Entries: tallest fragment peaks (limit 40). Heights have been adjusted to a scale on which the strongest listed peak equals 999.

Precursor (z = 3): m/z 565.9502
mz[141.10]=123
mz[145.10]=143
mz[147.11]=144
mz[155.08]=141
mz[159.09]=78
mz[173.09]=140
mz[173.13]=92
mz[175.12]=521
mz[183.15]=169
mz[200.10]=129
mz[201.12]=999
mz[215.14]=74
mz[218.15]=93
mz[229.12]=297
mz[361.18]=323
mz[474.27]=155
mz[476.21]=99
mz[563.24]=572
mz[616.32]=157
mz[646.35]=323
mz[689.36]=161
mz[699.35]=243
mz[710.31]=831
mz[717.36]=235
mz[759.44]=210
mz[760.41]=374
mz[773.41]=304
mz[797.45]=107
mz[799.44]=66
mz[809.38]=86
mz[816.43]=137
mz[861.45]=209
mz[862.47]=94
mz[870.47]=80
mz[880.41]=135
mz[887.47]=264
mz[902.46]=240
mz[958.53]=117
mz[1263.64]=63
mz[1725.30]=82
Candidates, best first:
  K(cam)MGIETVAVFSDADR - unlikely, 35%
  (cam)-KMGIETVAVFSDADR - unlikely, 15%
  KMGIE(cam)TVAVFSDADR - unlikely, 15%
  KM(cam)GIETVAVFSDADR - unlikely, 10%
The fragments leave the site open.
Observed mass: 1694.829 Da
Explained peaks, taking the likeliest candidate: 173.13: internal TV-CO | 175.12: y1 | 201.12: internal TV | 361.18: y3 | 476.21: y4 | 563.24: y5 | 616.32: b5 | 689.36: a6 | 699.35: b6-H2O | 710.31: y6 | 717.36: b6 | 809.38: y7 | 816.43: b7 | 880.41: y8 | 887.47: b8

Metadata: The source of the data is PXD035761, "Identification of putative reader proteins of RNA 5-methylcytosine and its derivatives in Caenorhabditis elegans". Material from Caenorhabditis elegans was analysed. Conditions of this sample: material: whole worm lysate, RNA bait pulldown; time: gravid adult; medium: NGM plates with E. coli HB101. The protease used was trypsin. Instrument of acquisition: Q Exactive. Processing: isotope clusters collapsed and converted to charge 1; other peaks left as measured.